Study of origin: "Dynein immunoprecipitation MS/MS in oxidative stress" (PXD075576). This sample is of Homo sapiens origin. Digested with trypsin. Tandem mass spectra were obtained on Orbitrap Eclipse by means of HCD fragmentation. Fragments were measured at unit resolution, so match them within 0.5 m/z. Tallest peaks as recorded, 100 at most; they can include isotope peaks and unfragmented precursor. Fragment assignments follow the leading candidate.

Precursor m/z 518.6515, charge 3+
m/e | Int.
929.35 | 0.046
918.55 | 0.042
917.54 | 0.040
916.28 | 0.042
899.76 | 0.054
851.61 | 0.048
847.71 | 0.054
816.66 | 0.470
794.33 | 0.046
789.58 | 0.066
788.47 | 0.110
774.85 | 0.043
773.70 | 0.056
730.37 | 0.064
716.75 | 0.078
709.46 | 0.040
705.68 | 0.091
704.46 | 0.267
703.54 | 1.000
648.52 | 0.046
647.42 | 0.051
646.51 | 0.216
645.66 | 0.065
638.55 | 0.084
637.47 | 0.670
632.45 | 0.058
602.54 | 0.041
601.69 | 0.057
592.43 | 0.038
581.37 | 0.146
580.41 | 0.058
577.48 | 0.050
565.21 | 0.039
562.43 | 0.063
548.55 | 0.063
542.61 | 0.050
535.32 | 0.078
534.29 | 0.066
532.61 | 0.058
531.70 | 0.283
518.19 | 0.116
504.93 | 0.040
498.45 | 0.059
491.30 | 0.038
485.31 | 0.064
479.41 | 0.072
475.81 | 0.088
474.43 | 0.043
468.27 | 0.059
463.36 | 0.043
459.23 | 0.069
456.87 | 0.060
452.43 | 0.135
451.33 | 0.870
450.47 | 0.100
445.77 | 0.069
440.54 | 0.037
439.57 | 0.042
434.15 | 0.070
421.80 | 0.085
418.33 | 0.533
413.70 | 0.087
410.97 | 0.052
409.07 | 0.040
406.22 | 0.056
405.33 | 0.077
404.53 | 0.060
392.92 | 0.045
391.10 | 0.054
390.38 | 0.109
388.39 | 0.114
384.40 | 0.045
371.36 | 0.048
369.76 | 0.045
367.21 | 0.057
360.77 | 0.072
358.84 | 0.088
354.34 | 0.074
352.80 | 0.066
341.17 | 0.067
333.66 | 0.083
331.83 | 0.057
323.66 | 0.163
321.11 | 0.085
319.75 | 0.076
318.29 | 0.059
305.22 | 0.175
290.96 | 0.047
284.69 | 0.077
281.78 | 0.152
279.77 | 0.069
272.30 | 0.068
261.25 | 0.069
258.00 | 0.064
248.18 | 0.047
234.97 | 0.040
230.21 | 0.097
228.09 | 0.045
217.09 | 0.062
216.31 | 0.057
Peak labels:
- y1 +K[TMTpro], 451.33
- y2 +E, 580.41
- y3 +G, 637.47
- y5 +LT, 851.61
- b1 +[TMTpro]-I, 418.33
- b2 +I, 531.70
- b3 +D, 646.51
- b4 +G, 703.54
- b5 +L, 816.66
- b6-H2O²⁺, 450.47
- a1, 390.38
- y1 13C, 452.43
- b2 13C, 532.61
- y3 13C, 638.55
- b3 13C, 647.42
- b4 13C, 704.46
ID: [TMTpro]-IIDGLTGEK[TMTpro]
Assignment confidence: very high, 99%
Explained intensity: 47%; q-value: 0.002; Taxon: Homo sapiens; Order not shown by the fragments: none